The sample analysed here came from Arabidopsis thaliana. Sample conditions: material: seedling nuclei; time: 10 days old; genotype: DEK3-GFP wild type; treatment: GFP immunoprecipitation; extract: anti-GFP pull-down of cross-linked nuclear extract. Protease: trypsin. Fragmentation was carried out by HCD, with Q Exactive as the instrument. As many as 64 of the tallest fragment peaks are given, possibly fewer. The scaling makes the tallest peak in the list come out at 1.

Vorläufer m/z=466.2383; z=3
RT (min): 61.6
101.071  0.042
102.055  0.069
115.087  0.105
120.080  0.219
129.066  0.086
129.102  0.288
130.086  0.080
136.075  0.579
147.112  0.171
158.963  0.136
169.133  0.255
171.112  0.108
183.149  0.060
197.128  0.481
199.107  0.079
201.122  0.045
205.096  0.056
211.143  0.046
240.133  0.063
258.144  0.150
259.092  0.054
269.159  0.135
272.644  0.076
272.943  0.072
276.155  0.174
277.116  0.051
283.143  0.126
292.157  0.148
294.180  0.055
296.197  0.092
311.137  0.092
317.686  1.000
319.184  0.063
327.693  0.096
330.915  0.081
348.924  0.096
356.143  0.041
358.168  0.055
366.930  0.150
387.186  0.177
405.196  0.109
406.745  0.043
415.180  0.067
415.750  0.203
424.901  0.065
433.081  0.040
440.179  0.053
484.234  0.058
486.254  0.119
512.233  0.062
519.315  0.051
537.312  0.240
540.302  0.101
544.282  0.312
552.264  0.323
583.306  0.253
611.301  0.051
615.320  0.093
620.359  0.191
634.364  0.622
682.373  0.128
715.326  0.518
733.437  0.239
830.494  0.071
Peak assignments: y1 +K 147.112, y2 +E 276.155, y3 +E 405.196, y4 +F 552.264, y5 +Y 715.326, y5^2+ 358.168, b4 486.254, b5 +P 583.306, b5^2+ 292.157, b6 +V 682.373, y1-H2O 129.102, y1-NH3 130.086, y2-H2O 258.144, y3-H2O 387.186, y8-NH3^2+ 512.233, b2-NH3 211.143, int EEP 356.143, int YFE 440.179, immonium E 102.055, immonium F 120.080, immonium Y 136.075
Peptide: VKEEPVYFEEK
Estimated confidence: very strong, 99%
Precursor error: +0.6 ppm
Share of listed intensity explained: 38%
Cleavages seen: 7 of 10
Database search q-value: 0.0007
Observed mass: 1395.693 Da
Order not shown by the fragments: V1-E4
Probably mixed in: TPLTATLSK/2 at m/z 466.28, with b2 199.107, y5 519.315, y6 620.359, y7 733.437, y8 830.494